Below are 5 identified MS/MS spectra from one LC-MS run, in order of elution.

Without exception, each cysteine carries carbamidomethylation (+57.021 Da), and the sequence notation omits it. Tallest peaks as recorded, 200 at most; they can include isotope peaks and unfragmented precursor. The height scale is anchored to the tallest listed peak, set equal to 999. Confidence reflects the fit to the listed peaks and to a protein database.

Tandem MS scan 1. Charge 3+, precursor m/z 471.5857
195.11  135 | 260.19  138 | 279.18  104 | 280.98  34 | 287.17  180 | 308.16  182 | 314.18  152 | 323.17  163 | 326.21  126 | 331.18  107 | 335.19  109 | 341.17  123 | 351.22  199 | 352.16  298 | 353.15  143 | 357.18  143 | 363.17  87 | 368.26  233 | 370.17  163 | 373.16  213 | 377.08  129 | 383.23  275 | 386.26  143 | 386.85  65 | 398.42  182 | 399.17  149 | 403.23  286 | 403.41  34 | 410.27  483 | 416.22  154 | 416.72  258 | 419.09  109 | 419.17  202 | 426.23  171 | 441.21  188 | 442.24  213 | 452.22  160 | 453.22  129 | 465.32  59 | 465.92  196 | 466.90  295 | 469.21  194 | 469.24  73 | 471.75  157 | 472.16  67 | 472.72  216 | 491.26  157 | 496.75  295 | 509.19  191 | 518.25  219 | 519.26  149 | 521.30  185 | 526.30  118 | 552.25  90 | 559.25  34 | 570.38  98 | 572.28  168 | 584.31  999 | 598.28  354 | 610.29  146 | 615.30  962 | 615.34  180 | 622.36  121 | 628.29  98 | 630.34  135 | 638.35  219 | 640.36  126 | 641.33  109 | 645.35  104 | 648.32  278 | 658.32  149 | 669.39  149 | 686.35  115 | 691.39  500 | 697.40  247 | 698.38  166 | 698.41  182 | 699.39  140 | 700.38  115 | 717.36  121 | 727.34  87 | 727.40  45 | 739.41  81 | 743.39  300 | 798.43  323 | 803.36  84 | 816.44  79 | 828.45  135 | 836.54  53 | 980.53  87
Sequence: SAEKPALTPDANAK
Probability correct: 90%
Theoretical neutral mass: 1411.7307 Da
Matched intensity: 34%
Protein match: Aconitase (SAMN05444388_11335, A0A1M5U7Q9)
Order taken from the database: S1-K4, P5-A6, A11-K14
Assigned peaks:
308.16	y6^2
314.18	y3-H2O
383.23	int(PALT)
403.23	y4
410.27	int(KPAL)
416.22	b4
442.24	y9-NH3^2
496.75	b10-H2O^2
518.25	y5
584.31	b6
598.28	y6-NH3
615.30	y6
669.39	a7
697.40	b7
698.41	b7 isotope
798.43	b8

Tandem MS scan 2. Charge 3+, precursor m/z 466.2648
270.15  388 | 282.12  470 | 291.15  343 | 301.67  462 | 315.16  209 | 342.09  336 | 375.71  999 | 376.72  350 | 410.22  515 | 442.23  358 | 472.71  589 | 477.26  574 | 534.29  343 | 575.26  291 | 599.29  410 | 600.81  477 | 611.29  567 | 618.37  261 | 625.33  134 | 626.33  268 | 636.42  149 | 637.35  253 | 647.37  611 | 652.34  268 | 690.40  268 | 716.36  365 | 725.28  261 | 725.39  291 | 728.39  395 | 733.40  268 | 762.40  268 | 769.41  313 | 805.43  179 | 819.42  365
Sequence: KSGHIINIGSTAAK
Probability correct: 90%
Theoretical neutral mass: 1395.7834 Da
Matched intensity: 34%
Protein match: NADP-dependent 3-hydroxy acid dehydrogenase YdfG (SAMN05444388_109101, A0A1M5S394)
Order taken from the database: K1-H4, I5-N7, S10-K14
Assigned peaks:
282.12	int(SGH)
375.71	b7^2
410.22	b4
477.26	y5
534.29	y6
618.37	b6-H2O
626.33	y13-NH3^2
647.37	y7
733.40	b7-NH3

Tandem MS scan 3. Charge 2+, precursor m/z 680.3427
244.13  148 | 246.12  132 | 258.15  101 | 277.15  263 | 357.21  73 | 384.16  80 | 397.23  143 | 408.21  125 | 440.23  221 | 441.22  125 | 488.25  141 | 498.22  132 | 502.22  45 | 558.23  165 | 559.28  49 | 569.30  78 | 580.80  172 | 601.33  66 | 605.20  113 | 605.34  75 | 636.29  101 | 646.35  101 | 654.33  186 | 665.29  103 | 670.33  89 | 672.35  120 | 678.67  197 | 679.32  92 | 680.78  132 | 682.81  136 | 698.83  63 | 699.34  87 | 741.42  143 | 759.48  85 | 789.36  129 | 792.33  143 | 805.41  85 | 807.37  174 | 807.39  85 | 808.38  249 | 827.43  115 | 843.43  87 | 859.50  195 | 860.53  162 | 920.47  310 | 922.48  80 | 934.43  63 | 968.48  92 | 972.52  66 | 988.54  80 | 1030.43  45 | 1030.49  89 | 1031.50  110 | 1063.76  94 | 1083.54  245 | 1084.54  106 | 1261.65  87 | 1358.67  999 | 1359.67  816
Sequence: YLYIQSPSSSSK
Probability correct: 90%
Theoretical neutral mass: 1358.6718 Da
Matched intensity: 17%
Protein match: Hypothetical lipoprotein (Fjoh_1394, A5FK45)
Order taken from the database: Y1-L2, Q5-S8, S9-K12
Assigned peaks:
277.15	b2
408.21	y4
440.23	b3
789.36	y8-H2O
807.39	y8
920.47	y9
1083.54	y10
1084.54	y10 isotope

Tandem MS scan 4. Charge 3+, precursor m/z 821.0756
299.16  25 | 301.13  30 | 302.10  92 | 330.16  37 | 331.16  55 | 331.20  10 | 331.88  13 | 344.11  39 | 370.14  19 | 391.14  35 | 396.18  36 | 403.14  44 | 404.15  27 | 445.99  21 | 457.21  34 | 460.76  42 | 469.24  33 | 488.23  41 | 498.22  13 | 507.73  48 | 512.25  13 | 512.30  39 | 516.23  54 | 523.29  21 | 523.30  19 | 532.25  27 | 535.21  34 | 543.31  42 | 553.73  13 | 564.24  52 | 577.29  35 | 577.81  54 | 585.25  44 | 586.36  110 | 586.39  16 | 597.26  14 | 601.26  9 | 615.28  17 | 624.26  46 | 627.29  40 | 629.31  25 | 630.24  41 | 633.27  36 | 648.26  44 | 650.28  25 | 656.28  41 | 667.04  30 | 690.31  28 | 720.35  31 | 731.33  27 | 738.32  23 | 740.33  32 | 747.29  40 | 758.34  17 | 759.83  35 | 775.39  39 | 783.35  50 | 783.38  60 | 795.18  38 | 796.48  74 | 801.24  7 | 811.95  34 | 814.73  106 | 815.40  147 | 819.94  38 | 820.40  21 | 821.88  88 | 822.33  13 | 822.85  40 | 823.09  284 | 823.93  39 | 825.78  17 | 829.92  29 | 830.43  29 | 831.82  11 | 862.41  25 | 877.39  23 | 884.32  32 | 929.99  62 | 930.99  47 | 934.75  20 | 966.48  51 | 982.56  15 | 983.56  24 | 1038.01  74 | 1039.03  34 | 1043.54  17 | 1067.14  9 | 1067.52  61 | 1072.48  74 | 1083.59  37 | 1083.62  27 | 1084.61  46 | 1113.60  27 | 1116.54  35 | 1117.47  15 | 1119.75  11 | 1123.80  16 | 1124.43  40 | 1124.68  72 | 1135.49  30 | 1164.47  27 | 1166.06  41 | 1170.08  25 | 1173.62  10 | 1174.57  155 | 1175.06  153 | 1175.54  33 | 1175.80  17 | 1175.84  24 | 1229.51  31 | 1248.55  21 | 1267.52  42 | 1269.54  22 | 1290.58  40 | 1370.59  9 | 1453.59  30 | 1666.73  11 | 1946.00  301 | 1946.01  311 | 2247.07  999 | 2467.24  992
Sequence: ITDGESTVDESMITGEPIPVDKK
Probability correct: 99%
Theoretical neutral mass: 2460.1942 Da
Matched intensity: 31%
Protein match: Heavy metal translocating P-type ATPase (Fjoh_3074, A5FFC0)
Order taken from the database: T7-V8, D9-I13, G15-E16, P17-I18, P19-K23
Assigned peaks:
330.16	b3
498.22	b5-H2O
516.23	b5
585.25	b6-H2O
586.36	y5
783.38	y22^3
796.48	y7
815.40	precursor-NH3^3
829.92	y15^2
830.43	y15^2 isotope
929.99	y17^2
982.56	y9
1038.01	y19^2
1083.62	y10
1166.06	y22-NH3^2
1174.57	y22^2
1946.00	y18
2247.07	y21

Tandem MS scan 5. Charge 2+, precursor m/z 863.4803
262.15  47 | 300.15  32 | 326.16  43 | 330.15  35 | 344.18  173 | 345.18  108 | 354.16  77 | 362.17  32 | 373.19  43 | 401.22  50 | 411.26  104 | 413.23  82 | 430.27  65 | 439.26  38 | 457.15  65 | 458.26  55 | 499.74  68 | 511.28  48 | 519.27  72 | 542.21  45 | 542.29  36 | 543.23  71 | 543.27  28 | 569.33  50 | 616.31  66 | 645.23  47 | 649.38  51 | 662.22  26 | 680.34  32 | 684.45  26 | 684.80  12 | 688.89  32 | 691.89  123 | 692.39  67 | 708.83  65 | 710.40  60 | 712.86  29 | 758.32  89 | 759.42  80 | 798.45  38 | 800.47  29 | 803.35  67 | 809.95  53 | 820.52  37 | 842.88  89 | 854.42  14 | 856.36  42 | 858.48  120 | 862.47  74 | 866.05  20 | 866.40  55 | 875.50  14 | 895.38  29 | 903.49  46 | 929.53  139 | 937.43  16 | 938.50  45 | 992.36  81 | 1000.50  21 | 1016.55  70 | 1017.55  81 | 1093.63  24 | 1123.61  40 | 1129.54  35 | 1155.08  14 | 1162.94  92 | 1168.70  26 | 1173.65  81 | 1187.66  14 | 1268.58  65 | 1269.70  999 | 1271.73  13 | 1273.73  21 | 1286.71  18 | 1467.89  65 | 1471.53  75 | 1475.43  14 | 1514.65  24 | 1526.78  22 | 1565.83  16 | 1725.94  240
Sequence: LETIPGVSAVQIWGQK
Probability correct: 90%
Theoretical neutral mass: 1724.9461 Da
Matched intensity: 43%
Order taken from the database: L1-T3, P5-V7, Q11-K16
Assigned peaks:
326.16	b3-H2O
344.18	b3
439.26	b4-H2O
511.28	int(PGVSAV)
691.89	y13^2
692.39	y13^2 isotope
710.40	b7
759.42	y6
858.48	y7
929.53	y8
1016.55	y9
1017.55	y9 isotope
1269.70	y12
1725.94	precursor

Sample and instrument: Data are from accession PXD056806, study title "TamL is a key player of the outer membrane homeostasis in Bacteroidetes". Source species: Flavobacterium johnsoniae. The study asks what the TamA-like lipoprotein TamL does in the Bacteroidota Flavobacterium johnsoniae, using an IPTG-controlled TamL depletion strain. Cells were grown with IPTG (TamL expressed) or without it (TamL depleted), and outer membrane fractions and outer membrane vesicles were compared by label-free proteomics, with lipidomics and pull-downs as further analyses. Recorded for this sample: medium: CYE medium. Peptides were generated by digestion with trypsin. MS instrument: timsTOF Pro.